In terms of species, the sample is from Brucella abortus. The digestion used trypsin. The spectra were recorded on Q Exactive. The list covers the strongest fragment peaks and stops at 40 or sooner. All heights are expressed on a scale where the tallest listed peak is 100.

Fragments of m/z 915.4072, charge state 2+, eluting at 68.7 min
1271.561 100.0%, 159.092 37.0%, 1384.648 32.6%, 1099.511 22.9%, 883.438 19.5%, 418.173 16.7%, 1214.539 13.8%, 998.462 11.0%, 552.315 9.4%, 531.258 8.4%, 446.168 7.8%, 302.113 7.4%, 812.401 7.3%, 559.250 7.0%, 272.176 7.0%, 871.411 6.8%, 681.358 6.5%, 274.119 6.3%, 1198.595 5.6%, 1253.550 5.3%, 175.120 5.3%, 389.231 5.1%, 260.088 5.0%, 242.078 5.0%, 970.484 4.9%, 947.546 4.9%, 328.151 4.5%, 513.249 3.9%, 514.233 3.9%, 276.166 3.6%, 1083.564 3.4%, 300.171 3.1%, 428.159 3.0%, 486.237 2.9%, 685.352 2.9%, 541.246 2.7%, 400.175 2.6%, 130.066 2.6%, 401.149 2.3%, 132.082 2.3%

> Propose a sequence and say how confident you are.
GSDWLGDTDAMEYLTR (confidence 0.99)

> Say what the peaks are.
- 1271.561: y11
- 159.092: imm(W)
- 1384.648: y12
- 1099.511: y9
- 883.438: y7
- 418.173: a4
- 1214.539: y10
- 998.462: y8
- 552.315: y4
- 531.258: a5
- 446.168: b4
- 302.113: int(DW)
- 812.401: y6
- 559.250: b5
- 272.176: int(WL-CO)
- 681.358: y5
- 274.119: int(DW-CO)
- 1253.550: y11-H2O
- 175.120: y1
- 260.088: b3
- 242.078: b3-H2O
- 276.166: y2
- 300.171: int(WL)
- 428.159: b4-H2O
- 541.246: b5-H2O
Probable second peptide in the scan: ENTTWDLVADMEHIR/2 at m/z 915.43, with y7 871.411, y8 970.484, y9 1083.564, y10 1198.595